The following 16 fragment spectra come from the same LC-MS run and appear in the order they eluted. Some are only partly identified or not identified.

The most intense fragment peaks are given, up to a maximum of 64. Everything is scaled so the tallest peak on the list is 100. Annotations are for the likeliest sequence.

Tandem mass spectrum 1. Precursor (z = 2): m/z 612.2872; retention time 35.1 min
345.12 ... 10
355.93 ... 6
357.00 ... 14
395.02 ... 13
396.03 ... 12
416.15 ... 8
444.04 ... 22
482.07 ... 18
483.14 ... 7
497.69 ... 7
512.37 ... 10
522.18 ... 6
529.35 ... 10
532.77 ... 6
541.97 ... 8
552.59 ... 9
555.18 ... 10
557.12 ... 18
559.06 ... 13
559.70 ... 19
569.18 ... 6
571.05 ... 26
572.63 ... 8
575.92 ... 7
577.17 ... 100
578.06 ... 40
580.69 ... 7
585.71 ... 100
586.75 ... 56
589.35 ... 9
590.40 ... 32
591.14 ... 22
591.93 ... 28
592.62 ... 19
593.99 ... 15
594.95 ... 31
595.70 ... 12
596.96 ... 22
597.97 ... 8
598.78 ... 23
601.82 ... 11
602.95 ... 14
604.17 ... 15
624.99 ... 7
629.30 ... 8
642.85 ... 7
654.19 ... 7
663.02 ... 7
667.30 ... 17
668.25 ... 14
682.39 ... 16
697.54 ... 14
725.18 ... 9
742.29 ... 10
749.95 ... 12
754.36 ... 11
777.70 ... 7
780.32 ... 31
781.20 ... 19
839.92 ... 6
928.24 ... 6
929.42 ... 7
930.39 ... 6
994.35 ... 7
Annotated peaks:
780.32,y7
444.04,b4
781.20,y7 13C
482.07,y4
557.12,b5
667.30,y6
395.02,y3
555.18,y10^2
742.29,b7
345.12,b3
725.18,b7-NH3
416.15,a4
994.35,y9
483.14,y4 13C
654.19,b6-NH3
497.69,y9^2
Possible identities:
* (+57.02)-GDDVINASGYR 0.35
Precursor neutral mass: 1222.560 Da

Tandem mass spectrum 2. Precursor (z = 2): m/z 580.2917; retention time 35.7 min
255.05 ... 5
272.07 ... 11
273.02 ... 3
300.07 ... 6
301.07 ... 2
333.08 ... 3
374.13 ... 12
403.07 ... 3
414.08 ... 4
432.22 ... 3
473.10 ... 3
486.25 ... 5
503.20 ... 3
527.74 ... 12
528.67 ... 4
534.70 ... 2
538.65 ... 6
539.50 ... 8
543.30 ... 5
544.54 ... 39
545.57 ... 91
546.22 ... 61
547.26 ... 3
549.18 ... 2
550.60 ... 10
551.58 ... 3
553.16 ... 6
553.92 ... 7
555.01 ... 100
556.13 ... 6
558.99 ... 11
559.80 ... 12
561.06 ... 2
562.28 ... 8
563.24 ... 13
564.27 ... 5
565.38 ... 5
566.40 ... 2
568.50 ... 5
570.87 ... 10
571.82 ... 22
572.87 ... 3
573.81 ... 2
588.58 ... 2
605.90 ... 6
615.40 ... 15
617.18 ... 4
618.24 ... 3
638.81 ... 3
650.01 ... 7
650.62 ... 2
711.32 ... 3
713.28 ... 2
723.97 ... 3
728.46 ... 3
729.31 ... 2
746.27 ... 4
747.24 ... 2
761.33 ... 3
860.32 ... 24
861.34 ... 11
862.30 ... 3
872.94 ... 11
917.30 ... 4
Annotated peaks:
860.32,y7
374.13,y6^2
272.07,a2
861.34,y7 13C
300.07,b2
486.25,y4-NH3
543.30,b4
746.27,y6
432.22,y3
711.32,b6-NH3
503.20,y4
333.08,y2
747.24,y6 13C
Possible identities:
* WLNENAVE(+57.02)K 0.35
Precursor neutral mass: 1158.569 Da

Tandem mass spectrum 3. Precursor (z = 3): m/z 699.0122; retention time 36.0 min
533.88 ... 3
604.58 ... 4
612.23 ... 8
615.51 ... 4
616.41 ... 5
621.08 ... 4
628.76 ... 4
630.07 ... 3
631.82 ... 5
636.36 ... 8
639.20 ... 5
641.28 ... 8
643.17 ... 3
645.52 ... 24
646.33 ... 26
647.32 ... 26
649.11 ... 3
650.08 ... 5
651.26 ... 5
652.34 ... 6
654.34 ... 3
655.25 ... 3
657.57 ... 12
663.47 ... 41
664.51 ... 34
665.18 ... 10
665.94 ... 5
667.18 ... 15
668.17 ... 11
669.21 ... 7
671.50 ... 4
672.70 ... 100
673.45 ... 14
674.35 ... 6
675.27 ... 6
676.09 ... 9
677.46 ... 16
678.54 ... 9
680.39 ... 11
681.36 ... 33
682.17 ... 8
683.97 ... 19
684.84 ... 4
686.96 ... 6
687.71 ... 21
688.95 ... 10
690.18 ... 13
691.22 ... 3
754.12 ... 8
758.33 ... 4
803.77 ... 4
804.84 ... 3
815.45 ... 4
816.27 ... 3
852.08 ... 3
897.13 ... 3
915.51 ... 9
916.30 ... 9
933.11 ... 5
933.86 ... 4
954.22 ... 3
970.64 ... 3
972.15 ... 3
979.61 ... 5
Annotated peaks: none
Possible identities: no peptide assigned
Precursor neutral mass: 2094.015 Da

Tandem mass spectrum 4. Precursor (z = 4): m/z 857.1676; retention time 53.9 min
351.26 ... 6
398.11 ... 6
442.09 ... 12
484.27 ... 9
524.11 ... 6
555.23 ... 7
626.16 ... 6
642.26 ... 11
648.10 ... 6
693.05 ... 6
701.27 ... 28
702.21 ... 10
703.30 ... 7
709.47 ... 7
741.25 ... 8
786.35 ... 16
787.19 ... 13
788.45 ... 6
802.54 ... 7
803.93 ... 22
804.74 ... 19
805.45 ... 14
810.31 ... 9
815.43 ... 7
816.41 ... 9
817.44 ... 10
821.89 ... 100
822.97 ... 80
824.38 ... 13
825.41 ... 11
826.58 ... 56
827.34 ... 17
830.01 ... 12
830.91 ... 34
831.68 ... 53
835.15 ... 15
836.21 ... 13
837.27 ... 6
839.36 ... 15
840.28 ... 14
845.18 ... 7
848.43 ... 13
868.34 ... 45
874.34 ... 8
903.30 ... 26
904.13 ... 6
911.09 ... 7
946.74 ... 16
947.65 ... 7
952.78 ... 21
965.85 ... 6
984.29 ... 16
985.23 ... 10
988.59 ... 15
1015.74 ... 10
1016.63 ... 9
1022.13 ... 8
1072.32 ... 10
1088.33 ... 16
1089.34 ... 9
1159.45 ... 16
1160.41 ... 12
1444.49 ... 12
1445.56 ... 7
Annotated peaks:
821.89,b17-H2O^2
826.58,y14^2
830.91,b17^2
701.27,y6
903.30,y8
786.35,b8
442.09,b9^2
702.21,y6 13C
484.27,b5
802.54,y7
709.47,b14^2
351.26,y6^2
904.13,y8 13C
Possible identities:
* SAVLISSKPGC(+57.02)FVAGADINM(+57.02)LSSC(+57.02)TTPQEATR 0.25
Precursor neutral mass: 3424.641 Da

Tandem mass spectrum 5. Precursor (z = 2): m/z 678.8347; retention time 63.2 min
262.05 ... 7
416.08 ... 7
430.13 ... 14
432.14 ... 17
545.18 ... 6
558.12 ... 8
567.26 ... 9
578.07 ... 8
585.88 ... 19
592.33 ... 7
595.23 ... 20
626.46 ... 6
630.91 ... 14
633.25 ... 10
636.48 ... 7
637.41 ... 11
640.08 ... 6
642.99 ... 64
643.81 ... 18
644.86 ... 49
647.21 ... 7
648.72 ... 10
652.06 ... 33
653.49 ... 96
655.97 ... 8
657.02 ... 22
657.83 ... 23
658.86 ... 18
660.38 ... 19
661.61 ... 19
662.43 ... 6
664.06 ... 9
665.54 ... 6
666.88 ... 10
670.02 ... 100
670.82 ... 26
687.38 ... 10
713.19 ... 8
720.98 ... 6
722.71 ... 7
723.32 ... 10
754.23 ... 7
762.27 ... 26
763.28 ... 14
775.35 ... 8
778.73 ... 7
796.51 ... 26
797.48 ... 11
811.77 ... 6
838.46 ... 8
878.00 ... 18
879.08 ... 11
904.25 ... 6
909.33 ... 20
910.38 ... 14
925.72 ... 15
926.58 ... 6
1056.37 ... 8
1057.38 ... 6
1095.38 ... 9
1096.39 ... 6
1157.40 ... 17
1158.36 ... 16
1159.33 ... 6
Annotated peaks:
670.02,precursor-H2O^2
652.06,b6
762.27,y7
595.23,b5
909.33,y8
432.14,y4
1157.40,y10
430.13,b4-H2O
910.38,y8 13C
763.28,y7 13C
567.26,a5
1095.38,b10
1056.37,y9
262.05,y2
1057.38,y9 13C
1096.39,b10 13C
545.18,y5
Possible identities:
* (+57.02)-AATFFGC(+57.02)IGIDK 0.70
Precursor neutral mass: 1355.655 Da

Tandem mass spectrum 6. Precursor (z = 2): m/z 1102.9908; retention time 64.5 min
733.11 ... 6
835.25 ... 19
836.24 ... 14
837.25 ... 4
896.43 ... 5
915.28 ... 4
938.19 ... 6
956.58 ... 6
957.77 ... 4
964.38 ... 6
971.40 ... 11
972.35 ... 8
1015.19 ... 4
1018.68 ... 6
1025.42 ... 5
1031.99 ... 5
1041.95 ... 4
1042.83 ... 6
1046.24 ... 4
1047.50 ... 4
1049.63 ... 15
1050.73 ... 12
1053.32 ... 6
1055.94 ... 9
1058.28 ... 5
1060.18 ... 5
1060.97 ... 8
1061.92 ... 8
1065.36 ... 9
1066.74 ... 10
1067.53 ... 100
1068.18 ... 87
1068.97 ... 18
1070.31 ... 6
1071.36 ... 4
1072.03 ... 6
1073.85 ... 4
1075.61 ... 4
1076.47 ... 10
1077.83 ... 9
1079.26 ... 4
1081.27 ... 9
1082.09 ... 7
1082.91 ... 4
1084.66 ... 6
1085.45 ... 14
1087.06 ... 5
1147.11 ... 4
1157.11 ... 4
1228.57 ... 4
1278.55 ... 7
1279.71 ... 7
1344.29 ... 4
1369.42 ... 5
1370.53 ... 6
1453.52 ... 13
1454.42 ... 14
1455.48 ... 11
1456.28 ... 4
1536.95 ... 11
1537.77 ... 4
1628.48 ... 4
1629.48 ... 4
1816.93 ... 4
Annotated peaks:
835.25,y6
1454.42,y11 13C
1453.52,y11
971.40,y15^2
964.38,y7
1369.42,b11
Possible identities:
* YVWQSSPYNDEPWYNQK as its M+1 isotope 0.75
Precursor neutral mass: 2203.967 Da (M+1 peak)

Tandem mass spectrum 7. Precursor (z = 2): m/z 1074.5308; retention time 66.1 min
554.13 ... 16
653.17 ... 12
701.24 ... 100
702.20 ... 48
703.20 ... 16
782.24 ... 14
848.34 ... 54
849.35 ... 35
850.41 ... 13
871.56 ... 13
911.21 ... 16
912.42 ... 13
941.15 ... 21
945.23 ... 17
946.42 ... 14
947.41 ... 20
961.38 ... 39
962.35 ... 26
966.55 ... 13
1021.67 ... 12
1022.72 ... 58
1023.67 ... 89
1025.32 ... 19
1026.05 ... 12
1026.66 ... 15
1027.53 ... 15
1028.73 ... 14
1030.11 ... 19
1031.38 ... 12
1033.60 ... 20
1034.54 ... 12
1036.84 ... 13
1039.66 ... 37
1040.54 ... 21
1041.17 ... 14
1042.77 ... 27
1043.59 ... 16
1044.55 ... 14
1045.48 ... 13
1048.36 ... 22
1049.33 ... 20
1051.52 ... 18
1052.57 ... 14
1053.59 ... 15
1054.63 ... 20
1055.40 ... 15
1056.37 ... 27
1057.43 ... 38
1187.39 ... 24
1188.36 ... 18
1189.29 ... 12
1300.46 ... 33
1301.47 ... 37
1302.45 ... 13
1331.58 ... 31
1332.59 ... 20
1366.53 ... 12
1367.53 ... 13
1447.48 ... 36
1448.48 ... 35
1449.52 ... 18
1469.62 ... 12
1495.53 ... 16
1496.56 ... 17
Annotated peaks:
701.24,y6
848.34,y7
702.20,y6 13C
961.38,y8
1447.48,b12
849.35,y7 13C
1448.48,b12 13C
1300.46,b11
1056.37,b9-H2O
962.35,y8 13C
1187.39,b10
1188.36,b10 13C
1496.56,y12 13C
945.23,b8
1495.53,y12
554.13,b5
782.24,b7
653.17,b6
1366.53,y11
Possible identities:
* GSSH(+57.02)QVEYEILFPGC(+57.02)VLR 0.15
* (+57.02)-GSSHQVEYEILFPGC(+57.02)VLR 0.10
The site of the modification is ambiguous.
Precursor neutral mass: 2147.047 Da

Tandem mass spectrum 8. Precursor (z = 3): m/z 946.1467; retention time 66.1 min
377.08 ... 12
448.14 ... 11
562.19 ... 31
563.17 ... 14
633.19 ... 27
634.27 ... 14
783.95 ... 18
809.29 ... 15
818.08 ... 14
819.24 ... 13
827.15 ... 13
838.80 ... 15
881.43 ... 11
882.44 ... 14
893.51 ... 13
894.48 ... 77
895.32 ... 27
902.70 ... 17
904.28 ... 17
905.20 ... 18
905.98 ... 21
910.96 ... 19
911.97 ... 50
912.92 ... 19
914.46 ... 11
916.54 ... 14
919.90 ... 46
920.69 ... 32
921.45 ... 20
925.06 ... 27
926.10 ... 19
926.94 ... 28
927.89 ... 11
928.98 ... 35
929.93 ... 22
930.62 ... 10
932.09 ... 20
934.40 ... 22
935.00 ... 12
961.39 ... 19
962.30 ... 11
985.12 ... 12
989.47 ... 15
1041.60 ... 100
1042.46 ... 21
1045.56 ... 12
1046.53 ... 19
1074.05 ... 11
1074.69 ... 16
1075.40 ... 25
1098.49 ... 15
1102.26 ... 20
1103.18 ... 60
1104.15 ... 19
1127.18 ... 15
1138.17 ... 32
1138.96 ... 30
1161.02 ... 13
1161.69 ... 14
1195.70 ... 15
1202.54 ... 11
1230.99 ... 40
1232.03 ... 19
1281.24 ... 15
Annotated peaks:
1230.99,b23^2
1138.17,b21^2
562.19,y5
633.19,y6
932.09,y18^2
961.39,y9
1074.69,y10
1281.24,b24^2 or y24^2
989.47,b18^2
563.17,y5 13C
818.08,b15^2
634.27,y6 13C
377.08,y3
1045.56,b9
1202.54,y11
448.14,y4
962.30,y9 13C
Possible identities:
* (+57.02)-FAAEHTIFASNTSSLQITNIANATTR 0.35
Precursor neutral mass: 2835.418 Da

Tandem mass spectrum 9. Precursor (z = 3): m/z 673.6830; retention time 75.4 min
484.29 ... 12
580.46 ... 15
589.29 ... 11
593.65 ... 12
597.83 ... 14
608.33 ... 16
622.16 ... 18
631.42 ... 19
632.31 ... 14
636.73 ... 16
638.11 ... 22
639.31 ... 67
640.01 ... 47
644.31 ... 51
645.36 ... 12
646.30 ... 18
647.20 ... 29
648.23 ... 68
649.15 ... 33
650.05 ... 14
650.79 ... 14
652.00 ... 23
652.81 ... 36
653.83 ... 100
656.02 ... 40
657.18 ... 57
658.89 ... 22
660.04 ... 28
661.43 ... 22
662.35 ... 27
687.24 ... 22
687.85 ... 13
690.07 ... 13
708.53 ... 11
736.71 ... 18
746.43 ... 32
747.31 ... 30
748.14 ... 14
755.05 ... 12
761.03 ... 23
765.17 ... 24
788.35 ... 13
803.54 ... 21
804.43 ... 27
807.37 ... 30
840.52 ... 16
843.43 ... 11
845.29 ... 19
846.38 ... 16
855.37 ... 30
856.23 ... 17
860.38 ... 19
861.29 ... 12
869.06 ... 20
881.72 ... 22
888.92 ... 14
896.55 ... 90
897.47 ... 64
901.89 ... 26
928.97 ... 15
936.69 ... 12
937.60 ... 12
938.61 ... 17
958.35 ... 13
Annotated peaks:
896.55,y16^2
803.54,y14^2
484.29,b10^2
Possible identities:
* NLGEILKAAGC(+57.02)D(+57.02)FNNVVK 0.35
Precursor neutral mass: 2018.027 Da

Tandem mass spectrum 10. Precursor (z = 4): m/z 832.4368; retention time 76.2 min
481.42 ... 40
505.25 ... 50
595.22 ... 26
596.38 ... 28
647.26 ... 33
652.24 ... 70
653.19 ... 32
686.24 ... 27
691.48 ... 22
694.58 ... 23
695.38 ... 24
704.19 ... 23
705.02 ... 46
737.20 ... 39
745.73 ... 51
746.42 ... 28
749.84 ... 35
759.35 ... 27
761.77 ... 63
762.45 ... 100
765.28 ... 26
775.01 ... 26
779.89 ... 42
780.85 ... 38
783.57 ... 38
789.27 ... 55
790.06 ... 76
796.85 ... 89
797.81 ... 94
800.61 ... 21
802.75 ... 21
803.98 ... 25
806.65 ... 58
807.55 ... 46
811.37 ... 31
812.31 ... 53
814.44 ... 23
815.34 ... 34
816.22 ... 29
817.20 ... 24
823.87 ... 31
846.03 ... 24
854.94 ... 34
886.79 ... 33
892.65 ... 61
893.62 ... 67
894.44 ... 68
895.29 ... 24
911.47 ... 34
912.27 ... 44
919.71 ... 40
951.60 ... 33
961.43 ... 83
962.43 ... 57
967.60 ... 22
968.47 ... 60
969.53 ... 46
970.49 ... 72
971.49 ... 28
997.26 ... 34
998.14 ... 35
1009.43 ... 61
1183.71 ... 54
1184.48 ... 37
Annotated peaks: none
Possible identities: none found
Precursor neutral mass: 3325.718 Da

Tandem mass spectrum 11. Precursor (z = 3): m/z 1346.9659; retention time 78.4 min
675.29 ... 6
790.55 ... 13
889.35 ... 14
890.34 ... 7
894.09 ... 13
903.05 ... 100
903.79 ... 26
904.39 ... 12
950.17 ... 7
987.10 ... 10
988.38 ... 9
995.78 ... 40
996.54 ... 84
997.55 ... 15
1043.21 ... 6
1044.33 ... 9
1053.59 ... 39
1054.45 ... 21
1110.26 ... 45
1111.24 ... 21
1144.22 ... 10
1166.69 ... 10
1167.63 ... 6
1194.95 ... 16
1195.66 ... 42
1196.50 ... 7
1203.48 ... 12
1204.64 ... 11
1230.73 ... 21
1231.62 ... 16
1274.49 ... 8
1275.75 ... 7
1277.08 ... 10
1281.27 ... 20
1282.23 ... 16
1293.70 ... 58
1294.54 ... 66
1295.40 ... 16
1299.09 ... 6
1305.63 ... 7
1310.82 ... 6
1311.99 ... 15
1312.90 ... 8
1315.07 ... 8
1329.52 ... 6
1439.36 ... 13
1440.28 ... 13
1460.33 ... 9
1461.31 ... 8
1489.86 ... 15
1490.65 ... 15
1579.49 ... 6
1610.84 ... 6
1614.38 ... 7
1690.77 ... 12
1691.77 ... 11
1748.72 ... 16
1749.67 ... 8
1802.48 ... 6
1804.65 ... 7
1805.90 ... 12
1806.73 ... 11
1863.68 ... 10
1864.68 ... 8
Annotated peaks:
903.05,y17^2
1110.26,y20^2
995.78,y18^2
1053.59,y19^2
1230.73,y23^2
1281.27,y24^2
1194.95,y22^2
1748.72,y32^2
1489.86,y28^2
889.35,y8
790.55,y15^2
1439.36,y27^2
904.39,a8
1805.90,y33^2
1690.77,y31^2 or y16-NH3
1203.48,y11
1166.69,y21^2
987.10,y18-H2O^2
1863.68,y34^2
988.38,y9
1274.49,y12 or y35-H2O^3
890.34,y8 13C
1329.52,b12-NH3
1610.84,y30^2
675.29,y6
Possible identities:
* QAIDDDC(+57.02)NQTGQMTAGLLDWPQGTFASQVTLEGDKVK as its M+1 isotope 0.70
* Q(+0.98)AIDDDC(+57.02)NQTGQMTAGLLDWPQGTFASQVTLEGDKVK 0.15
Precursor neutral mass: 4037.876 Da (M+1 peak)

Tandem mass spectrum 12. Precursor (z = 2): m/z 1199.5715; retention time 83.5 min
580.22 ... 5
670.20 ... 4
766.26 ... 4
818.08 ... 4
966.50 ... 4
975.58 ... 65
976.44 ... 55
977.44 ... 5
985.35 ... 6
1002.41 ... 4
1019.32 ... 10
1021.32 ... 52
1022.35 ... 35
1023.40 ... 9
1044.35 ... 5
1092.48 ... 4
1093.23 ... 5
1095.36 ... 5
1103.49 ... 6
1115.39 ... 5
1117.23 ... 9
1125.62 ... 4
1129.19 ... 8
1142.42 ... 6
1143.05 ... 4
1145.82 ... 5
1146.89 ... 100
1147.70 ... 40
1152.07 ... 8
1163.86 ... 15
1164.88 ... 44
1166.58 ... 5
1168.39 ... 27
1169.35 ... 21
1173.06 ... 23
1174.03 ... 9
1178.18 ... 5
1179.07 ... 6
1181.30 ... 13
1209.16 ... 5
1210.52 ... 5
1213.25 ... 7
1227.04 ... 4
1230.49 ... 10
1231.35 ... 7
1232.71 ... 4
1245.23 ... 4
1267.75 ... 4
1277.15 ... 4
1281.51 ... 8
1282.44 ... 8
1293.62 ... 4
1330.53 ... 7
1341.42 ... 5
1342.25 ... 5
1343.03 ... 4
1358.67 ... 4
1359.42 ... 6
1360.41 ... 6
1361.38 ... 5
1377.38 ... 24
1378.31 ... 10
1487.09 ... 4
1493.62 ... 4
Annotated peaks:
975.58,y17^2
1021.32,y8
1022.35,y8 13C
1168.39,y9
1377.38,b13
1169.35,y9 13C
1019.32,y18^2
1378.31,b13 13C
1230.49,b12
1117.23,b11
1282.44,y10 13C
1281.51,y10
1231.35,b12 13C
1359.42,b13-H2O
985.35,b10-H2O
580.22,y4
766.26,y5
Possible identities:
* VN(+0.98)FSPPGDTSNLFPGTWYLER 0.45
* VNFSPPGDTSN(+0.98)LFPGTWYLER 0.40
The site of the modification is ambiguous.
Precursor neutral mass: 2397.128 Da

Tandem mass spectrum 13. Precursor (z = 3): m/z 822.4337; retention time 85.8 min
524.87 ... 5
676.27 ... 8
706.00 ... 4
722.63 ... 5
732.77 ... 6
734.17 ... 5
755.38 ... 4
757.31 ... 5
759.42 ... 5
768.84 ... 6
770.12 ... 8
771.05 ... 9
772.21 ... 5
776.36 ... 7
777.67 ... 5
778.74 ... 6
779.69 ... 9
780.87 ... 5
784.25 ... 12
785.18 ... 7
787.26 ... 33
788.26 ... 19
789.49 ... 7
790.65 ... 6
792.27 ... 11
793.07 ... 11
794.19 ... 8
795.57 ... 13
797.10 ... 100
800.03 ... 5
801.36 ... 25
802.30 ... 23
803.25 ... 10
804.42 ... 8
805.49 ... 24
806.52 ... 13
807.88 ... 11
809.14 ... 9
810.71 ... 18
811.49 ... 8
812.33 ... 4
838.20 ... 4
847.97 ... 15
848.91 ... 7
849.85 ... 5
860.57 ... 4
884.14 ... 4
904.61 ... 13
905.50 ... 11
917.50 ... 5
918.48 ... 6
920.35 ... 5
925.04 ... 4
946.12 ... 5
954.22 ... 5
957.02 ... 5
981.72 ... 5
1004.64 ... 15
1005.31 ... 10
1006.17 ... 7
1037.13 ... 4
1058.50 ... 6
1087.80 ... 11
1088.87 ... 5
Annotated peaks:
797.10,b15^2
847.97,y17^2
1004.64,y20^2
904.61,y18^2
784.25,y15^2 or y23^3
954.22,y19^2
755.38,y14^2
706.00,y13^2
Possible identities:
* DDQVTVIGAGVTLH(+57.02)EALAAAESLK 0.25
* DDQVTVIGAGVTLHE(+57.02)ALAAAESLK 0.10
The site of the modification is ambiguous.
Precursor neutral mass: 2464.279 Da

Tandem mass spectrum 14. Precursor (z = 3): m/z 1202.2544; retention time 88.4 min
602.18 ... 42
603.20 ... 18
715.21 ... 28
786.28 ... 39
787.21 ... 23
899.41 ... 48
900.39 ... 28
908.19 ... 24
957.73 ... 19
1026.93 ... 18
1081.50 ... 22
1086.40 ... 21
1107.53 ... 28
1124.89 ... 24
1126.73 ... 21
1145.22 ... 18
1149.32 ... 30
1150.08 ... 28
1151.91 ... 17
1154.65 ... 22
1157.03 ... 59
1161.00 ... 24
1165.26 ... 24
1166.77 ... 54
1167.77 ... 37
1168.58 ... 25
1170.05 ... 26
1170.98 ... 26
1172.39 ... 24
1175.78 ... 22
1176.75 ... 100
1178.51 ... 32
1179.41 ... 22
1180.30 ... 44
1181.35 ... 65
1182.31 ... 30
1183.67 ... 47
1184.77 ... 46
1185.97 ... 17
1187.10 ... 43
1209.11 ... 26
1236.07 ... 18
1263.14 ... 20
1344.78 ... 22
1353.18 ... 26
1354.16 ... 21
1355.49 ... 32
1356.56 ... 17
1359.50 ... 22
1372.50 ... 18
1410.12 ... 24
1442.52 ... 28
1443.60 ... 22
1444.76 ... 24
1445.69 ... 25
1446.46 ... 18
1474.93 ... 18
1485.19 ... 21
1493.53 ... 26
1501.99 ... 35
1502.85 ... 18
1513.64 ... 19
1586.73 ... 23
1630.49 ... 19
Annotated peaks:
899.41,y9
1183.67,y12
602.18,y6
786.28,y8
1501.99,b29^2
1355.49,y14
715.21,y7
1442.52,y15
900.39,y9 13C
1353.18,b26^2
1124.89,b21^2
1586.73,b31^2
787.21,y8 13C
1359.50,b12
1443.60,y15 13C
1081.50,b20^2
1126.73,y11
1086.40,b10
1630.49,b15
1513.64,y16
603.20,y6 13C
1356.56,y14 13C
Possible identities:
* SSRDQALAEQC(+57.02)LSALTQC(+57.02)AASGDGNILALAVDAAR as its M+1 isotope 0.90
PTMs: carbamidomethylation on C11 and carbamidomethylation on C18
Cleavages seen: 13 of 34
Precursor neutral mass: 3603.741 Da (M+1 peak)
Residues the ladder does not order: S1-Q10, C11-L12, S13-L15, T16-A19, G22-D23, N25-I26, A30-V31, D32-R35

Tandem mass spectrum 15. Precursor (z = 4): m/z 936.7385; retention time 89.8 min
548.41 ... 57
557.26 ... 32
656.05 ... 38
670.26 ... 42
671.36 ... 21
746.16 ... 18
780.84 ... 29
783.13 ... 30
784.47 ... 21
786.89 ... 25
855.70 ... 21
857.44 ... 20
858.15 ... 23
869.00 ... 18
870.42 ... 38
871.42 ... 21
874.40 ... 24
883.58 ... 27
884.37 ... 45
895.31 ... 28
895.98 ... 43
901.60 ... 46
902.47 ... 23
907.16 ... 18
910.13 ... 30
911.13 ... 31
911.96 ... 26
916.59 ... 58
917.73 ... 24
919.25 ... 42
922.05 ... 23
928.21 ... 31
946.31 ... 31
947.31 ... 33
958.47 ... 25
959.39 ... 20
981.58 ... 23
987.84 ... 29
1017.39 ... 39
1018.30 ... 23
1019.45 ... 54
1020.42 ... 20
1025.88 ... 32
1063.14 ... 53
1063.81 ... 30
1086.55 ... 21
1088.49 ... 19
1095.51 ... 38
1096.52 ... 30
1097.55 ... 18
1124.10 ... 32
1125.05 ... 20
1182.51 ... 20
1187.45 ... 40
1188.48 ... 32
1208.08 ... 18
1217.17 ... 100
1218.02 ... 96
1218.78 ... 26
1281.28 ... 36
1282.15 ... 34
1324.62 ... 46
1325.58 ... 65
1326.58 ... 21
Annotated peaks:
1217.17,b22^2
548.41,y11^2
1324.62,b24^2
670.26,y6
870.42,y8
1095.51,y11
1281.28,b23^2
557.26,y5
1124.10,b21^2
1096.52,y11 13C
883.58,b24^3
786.89,b15^2
958.47,b27^3
922.05,y17^2
784.47,y15^2
671.36,y6 13C
1086.55,y20^2
871.42,y8 13C
1182.51,y12
1088.49,b20^2
1208.08,b22-H2O^2
Possible identities:
* AAPGDRTM(+15.99)LDSLWAAAQEFQAWKSPGASLLPVLTK as its M+1 isotope 0.85
PTMs: oxidation on M8
Cleavages seen: 10 of 34
Precursor neutral mass: 3742.925 Da (M+1 peak)
Residues the ladder does not order: A1-A15, A16-E18, F19-Q20, P25-A27, S28-L29, P31-K35

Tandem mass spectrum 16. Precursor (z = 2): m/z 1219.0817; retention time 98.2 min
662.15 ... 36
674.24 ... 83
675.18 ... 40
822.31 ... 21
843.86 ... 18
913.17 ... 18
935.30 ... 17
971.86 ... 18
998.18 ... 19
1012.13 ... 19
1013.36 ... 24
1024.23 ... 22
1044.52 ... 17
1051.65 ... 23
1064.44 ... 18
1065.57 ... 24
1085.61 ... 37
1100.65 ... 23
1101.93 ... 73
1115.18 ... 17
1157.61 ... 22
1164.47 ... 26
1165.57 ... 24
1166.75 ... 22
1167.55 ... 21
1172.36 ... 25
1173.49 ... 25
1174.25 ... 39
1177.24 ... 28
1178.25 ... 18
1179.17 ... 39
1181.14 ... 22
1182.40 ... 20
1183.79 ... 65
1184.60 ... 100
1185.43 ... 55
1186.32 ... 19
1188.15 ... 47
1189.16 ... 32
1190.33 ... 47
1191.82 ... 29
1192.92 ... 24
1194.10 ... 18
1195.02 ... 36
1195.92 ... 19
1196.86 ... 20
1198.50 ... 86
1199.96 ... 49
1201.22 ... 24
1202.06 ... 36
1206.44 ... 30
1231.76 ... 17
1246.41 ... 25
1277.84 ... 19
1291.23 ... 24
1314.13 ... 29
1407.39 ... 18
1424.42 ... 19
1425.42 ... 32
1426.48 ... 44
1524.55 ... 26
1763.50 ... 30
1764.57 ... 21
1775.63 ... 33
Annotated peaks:
674.24,y6
1190.33,y20^2
675.18,y6 13C
1424.42,y12
1064.44,y9
935.30,y8
Possible identities:
* GDQELQEIVSC(+57.02)IENFPSAFPR as its M+1 isotope 0.40
Precursor neutral mass: 2436.149 Da (M+1 peak)

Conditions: The sample: material: liver. Enzyme used for proteolysis: trypsin. MS2 fragmentation method: CID. Fragment masses are of low resolution, good to about 0.5 m/z.